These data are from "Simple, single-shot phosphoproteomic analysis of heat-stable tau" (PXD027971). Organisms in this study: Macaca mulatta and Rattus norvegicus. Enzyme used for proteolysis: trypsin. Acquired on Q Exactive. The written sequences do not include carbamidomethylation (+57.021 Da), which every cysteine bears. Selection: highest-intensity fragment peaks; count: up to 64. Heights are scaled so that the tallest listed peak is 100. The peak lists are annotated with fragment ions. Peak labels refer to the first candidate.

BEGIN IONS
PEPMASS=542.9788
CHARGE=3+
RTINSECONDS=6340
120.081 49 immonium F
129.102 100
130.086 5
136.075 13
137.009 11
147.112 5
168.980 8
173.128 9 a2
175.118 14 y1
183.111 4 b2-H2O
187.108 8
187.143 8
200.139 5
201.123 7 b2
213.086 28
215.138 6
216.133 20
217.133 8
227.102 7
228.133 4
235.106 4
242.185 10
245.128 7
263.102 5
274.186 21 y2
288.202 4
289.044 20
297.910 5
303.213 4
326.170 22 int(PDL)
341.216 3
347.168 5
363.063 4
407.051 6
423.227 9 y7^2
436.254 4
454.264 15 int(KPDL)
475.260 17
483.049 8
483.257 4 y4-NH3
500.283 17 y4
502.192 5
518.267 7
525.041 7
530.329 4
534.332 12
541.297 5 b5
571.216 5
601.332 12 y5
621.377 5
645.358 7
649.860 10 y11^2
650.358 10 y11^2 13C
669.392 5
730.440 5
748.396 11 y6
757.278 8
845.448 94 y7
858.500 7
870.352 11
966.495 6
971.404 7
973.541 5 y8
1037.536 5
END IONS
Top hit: LSKPDLKPFTPEVR
Estimated confidence: 50%
Lower-ranked matches: ISKPDLKPFTPEVR (confidence 50%)
The sequence fits with Ile and with Leu.